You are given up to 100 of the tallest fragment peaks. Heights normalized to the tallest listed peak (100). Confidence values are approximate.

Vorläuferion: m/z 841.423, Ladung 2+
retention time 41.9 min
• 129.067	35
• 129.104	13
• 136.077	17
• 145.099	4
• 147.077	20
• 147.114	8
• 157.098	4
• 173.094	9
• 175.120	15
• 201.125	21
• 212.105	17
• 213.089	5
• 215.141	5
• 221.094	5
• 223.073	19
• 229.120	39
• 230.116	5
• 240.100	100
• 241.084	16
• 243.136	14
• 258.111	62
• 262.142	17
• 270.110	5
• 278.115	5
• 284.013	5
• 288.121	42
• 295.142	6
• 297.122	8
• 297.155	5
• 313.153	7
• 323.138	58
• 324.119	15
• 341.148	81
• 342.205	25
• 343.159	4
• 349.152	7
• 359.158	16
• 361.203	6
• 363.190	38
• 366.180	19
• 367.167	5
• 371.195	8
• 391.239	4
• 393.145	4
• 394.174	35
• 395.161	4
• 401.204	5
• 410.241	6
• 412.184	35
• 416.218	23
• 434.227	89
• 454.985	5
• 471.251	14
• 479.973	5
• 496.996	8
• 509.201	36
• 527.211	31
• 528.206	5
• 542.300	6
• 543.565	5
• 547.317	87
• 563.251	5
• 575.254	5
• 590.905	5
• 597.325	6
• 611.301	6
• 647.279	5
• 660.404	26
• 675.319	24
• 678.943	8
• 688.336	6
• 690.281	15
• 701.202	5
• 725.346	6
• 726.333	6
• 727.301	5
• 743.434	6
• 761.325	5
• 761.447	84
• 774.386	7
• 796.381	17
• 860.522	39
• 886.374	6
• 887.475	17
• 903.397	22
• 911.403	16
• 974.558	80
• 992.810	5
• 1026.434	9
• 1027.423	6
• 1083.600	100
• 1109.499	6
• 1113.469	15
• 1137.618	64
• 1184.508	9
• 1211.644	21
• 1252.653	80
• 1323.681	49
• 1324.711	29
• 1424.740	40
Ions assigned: 129.104 y1-H2O | 136.077 Imm-Y | 145.099 internal TA-CO | 147.114 y1 | 173.094 internal TA | 201.125 internal VT | 215.141 internal TI | 230.116 a2 | 240.100 b2-H2O | 241.084 b2-NH3 | 258.111 b2 | 262.142 y2 | 270.110 internal TAD-H2O | 278.115 internal YN | 288.121 internal TAD | 341.148 b3-H2O | 359.158 b3 | 363.190 y3 | 393.145 internal DYN | 401.204 internal IATD | 412.184 b4-H2O | 416.218 y4-H2O | 434.227 y4 | 527.211 b5-H2O | 528.206 b5-NH3 | 547.317 y5 | 660.404 y6 | 690.281 b6-H2O | 743.434 y7-H2O | 761.447 y7 | 860.522 y8 | 903.397 b8-H2O | 974.558 y9 | 1137.618 y10 | 1252.653 y11 | 1323.681 y12 | 1424.740 y13
Candidate sequences: {"EQTADYNVTIIATDK": 0.99}
Chemical formula: C72H116N18O28
Intensity explained: 60%
Cleavages seen: 13 of 14
Source protein: Protocadherin gamma-B1 (PCDHGB1, Q9Y5G3)
Species: Homo sapiens
Observed mass: 1680.831 Da
Residues the ladder does not order: E1-Q2

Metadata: The sample was prepared from Homo sapiens. The sample was digested using trypsin. Fragmentation type: HCD.